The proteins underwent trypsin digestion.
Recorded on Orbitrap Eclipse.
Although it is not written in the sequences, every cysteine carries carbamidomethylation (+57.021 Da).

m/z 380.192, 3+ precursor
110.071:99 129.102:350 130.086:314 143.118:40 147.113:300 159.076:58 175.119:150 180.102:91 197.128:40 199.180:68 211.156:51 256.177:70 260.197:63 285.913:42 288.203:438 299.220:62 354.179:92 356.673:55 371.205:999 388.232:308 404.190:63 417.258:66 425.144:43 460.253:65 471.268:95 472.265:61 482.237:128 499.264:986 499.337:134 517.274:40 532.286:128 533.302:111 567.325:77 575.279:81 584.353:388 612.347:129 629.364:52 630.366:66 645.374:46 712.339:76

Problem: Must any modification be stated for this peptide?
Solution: Negative.

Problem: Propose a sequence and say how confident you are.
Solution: VAQQHDGDLR
How sure: 99%
Other possibilities: none

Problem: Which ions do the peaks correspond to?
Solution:
175.119  y1
288.203  y2
460.253  y4
575.279  y5
712.339  y6
356.673  y6(2+)
143.118  a2
110.071  imm(H)

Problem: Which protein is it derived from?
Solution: Putative glutamate--cysteine ligase 2 (Rv0433, P9WPK9), residues 355 to 364.

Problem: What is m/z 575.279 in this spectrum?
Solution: The peak at m/z 575.279 belongs to y5, i.e. the last 5 residues (DGDLR), charge 1+.